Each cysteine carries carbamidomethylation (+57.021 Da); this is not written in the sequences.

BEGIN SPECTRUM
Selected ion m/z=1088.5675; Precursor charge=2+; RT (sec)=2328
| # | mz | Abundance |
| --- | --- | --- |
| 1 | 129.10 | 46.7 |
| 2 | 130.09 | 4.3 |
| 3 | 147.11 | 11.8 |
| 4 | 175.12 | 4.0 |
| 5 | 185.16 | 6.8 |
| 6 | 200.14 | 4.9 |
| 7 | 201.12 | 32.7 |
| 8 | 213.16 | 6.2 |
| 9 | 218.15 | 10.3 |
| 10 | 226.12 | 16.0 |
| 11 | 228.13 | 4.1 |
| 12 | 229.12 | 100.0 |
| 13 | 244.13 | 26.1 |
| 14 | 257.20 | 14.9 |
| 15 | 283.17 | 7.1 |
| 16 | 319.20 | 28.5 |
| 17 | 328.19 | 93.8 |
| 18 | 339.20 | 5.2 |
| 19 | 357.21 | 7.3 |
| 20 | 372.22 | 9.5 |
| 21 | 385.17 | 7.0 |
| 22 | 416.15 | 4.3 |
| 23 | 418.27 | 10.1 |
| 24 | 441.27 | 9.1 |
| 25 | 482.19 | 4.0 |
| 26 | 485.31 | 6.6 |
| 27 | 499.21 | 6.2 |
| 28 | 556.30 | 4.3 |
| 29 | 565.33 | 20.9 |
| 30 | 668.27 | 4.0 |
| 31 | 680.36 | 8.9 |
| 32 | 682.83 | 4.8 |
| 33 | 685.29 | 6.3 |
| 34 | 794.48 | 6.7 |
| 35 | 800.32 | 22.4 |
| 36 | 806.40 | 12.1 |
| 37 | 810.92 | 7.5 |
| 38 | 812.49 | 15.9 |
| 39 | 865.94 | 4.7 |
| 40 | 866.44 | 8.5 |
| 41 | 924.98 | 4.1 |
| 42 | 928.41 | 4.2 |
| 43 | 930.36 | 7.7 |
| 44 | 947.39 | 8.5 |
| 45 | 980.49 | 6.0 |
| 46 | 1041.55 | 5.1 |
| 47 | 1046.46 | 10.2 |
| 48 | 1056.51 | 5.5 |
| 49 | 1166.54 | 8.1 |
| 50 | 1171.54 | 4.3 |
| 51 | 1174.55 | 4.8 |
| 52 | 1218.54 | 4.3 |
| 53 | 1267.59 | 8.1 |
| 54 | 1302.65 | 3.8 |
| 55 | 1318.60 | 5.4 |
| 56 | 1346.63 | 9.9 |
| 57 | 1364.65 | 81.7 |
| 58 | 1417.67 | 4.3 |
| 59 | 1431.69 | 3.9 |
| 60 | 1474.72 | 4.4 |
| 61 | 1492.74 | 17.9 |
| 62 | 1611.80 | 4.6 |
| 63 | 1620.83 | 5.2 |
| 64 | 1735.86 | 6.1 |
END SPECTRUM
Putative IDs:
- DLVIDKKPTGENWDFVTAK: confident, 99%
Mods: none | Error: -0.3 ppm | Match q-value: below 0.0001 | Residues the ladder does not order: D1-L2, G10-E11
Assigned peaks: 129.10 is y1-H2O, 130.09 is y1-NH3, 147.11 is y1, 185.16 is int LV-CO, 200.14 is y2-H2O, 201.12 is a2, 213.16 is int LV, 218.15 is y2, 229.12 is b2, 244.13 is int DK, 257.20 is int KK, 319.20 is y3, 328.19 is b3, 357.21 is int IDK, 372.22 is int DKK, 385.17 is int PTGE, 416.15 is int NWD, 418.27 is y4, 441.27 is b4, 485.31 is int IDKK, 499.21 is int PTGEN, 556.30 is b5, 565.33 is y5, 680.36 is y6, 682.83 is y12 2+, 685.29 is int PTGENW, 794.48 is b7-H2O, 806.40 is b14 2+, 810.92 is y14 2+, 812.49 is b7, 866.44 is y7, 924.98 is y16 2+, 980.49 is y8, 1166.54 is y10, 1267.59 is y11, 1346.63 is y12-H2O, 1364.65 is y12, 1474.72 is y13-H2O, 1492.74 is y13, 1611.80 is b14, 1620.83 is y14, 1735.86 is y15

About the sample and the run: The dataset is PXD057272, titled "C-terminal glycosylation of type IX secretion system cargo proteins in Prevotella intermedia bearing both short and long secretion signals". Taxonomy: Prevotella intermedia ATCC 25611 = DSM 20706. Digestion was done with trypsin. Measurements were performed with Orbitrap Fusion Lumos as the instrument.